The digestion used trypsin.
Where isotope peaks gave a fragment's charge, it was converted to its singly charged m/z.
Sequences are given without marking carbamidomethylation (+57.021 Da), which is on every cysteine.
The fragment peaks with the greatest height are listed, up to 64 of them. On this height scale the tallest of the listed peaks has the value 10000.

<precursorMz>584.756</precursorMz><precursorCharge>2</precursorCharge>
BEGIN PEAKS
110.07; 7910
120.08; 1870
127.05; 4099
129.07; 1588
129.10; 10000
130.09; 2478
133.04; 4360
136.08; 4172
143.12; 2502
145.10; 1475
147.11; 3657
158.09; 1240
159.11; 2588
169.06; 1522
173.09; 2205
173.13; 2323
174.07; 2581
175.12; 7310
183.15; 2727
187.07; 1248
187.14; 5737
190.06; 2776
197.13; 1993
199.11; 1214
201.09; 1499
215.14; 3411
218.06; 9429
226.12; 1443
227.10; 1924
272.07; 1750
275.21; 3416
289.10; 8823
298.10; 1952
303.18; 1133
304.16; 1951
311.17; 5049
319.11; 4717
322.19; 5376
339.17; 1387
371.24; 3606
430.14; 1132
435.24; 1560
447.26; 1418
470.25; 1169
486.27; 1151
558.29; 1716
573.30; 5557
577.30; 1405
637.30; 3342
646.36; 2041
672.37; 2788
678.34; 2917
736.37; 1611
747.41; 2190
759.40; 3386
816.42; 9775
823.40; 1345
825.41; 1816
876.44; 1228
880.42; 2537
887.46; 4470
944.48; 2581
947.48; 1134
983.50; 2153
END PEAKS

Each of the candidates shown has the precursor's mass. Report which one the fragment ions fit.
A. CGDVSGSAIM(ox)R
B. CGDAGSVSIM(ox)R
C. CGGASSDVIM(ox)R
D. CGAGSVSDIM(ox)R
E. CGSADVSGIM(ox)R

D, that is, CGAGSVSDIM(ox)R. The b and y ions that match come to 3 for A, 4 for B, 5 for C, 8 for D and 3 for E.

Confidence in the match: 0.99
Labelled peaks: {"a1": 133.04, "y1-NH3": 158.09, "y1": 175.12, "a2": 190.06, "b2": 218.06, "b3": 289.10, "y3-CH4SO": 371.24, "y3": 435.24, "y4-CH4SO": 486.27, "y5-CH4SO": 573.30, "y5": 637.30, "y6-CH4SO": 672.37, "y6": 736.37, "y7-CH4SO": 759.40, "y8-CH4SO": 816.42, "y7": 823.40, "y8": 880.42, "y9-CH4SO": 887.46, "y10-CH4SO": 944.48}